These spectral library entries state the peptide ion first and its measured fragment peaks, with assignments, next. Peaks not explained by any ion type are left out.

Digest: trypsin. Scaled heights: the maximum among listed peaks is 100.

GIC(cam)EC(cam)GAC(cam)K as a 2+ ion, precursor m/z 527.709
143.119 24 a2
307.141 7 y2
331.145 7 b3
378.182 4 y3
435.207 16 y4
518.696 3 precursor-18^2+
595.231 40 y5
706.269 5 y6-18
724.280 41 y6
866.292 2 y7-18
884.305 100 y7
Conf.: 99%

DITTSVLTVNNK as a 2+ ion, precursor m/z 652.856
201.122 71 a2
375.200 43 y3
474.268 34 y4
575.308 35 y5
688.397 58 y6
874.487 100 y8
975.534 28 y9
Conf.: 99%